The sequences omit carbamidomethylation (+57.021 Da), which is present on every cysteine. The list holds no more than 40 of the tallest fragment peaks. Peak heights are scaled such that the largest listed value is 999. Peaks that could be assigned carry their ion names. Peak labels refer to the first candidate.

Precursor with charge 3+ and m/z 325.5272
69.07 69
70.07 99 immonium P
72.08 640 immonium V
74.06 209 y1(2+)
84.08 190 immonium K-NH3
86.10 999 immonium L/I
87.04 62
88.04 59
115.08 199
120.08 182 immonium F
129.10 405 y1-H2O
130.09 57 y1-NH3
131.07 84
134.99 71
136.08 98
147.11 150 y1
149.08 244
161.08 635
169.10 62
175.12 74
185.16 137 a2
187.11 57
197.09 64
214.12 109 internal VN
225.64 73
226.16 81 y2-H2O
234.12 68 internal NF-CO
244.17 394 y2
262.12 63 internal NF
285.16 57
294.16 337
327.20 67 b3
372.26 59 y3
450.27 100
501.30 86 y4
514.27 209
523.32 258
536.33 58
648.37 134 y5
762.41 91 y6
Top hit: IVNFEKPK
ID confidence: almost certain
Chemical formula: C46H75N11O12
Explained intensity: 60%
Backbone bonds with an ion: 6 of 7
Protein: 26S proteasome regulatory subunit RPN5 (RPN5, Q12250)
Protein's organism: Saccharomyces cerevisiae
Stretches of unproven order: I1-V2

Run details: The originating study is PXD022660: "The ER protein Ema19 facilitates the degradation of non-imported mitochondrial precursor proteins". The study covers Chlamydomonas reinhardtii and Saccharomyces cerevisiae. Experimental condition: material: cell lysate; medium: full medium with 2% glucose; extract: GFP-Trap co-immunoprecipitation, on-bead tryptic digest. The enzyme used for digestion was trypsin. Mass spectrometer used: Q Exactive HF. The peak lists were processed by MaxQuant, which moves fragments of known charge to their 1+ m/z.